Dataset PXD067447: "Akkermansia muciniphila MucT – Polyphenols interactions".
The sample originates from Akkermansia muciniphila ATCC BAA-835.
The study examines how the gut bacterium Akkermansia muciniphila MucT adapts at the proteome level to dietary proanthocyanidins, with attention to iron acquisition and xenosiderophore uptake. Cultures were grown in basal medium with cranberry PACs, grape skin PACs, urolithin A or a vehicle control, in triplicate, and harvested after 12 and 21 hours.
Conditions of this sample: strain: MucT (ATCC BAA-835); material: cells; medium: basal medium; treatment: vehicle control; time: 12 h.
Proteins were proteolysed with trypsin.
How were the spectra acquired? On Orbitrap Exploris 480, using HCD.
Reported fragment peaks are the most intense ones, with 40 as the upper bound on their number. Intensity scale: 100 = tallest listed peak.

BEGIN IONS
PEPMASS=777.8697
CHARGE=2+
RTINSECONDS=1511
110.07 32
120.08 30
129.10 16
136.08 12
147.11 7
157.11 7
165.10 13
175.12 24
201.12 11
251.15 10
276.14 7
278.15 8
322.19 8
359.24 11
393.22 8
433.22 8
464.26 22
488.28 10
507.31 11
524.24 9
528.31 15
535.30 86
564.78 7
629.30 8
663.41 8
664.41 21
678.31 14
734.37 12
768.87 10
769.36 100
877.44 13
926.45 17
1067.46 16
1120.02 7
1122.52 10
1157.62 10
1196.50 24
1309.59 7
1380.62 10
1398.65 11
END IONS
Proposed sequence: RFENMPYEEIAR (almost certain, 99%)
Mods: none; Theoretical neutral mass: 1553.7297 Da; Error: -3.1 ppm; Cleavages seen: 7 of 11; Protein: RNA polymerase, sigma-24 subunit, ECF subfamily (Amuc_1836, B2UN43); Location: 157-168; Species: Akkermansia muciniphila; Precursor neutral mass: 1553.725 Da; Residues the ladder does not order: F2-E3, N4-M5, P6-E8
Peaks accounted for:
120.08 → imm. F
136.08 → imm. Y
157.11 → y_1-H2O
175.12 → y_1
359.24 → y_3
433.22 → b_3
488.28 → y_4
678.31 → b_5
768.87 → parent-H2O++
769.36 → parent-NH3++
877.44 → y_7
1067.46 → b_8
1122.52 → y_9
1196.50 → b_9
1309.59 → b_10
1380.62 → b_11
1398.65 → y_11